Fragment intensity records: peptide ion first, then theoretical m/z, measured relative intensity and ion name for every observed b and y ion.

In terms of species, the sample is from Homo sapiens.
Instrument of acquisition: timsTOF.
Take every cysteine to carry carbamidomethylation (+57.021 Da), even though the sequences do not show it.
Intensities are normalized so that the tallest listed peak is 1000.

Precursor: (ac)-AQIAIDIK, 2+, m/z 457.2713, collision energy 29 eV
260.197 : 314 = y2
375.224 : 194 = y3
539.319 : 303 = b5
559.345 : 634 = y5
654.346 : 1000 = b6
767.430 : 280 = b7

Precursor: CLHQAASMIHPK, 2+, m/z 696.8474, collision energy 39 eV
244.166 : 505 = y2
411.181 : 1000 = b3
539.240 : 701 = b4
625.349 : 607 = y5
783.418 : 318 = y7
899.386 : 122 = b8
982.514 : 178 = y9
1012.470 : 393 = b9

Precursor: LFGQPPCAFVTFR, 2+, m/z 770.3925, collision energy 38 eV
423.235 : 793 = y3
446.240 : 1000 = b4
669.372 : 457 = y5
740.409 : 620 = y6
900.440 : 467 = y7
997.492 : 707 = y8
1094.545 : 478 = y9
1279.625 : 478 = y11

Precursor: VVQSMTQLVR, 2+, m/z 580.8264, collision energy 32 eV
327.203 : 490 = b3
387.271 : 127 = y3
515.330 : 563 = y4
616.378 : 576 = y5
646.323 : 151 = b6
747.418 : 486 = y6
834.450 : 1000 = y7
962.509 : 735 = y8
1061.577 : 86 = y9

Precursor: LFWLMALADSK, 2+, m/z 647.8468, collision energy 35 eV
261.160 : 324 = b2
420.209 : 1000 = y4
447.239 : 503 = b3
533.293 : 324 = y5
560.323 : 462 = b4
604.330 : 694 = y6
691.364 : 382 = b5
735.371 : 561 = y7
848.455 : 474 = y8
1034.534 : 549 = y9
1181.602 : 277 = y10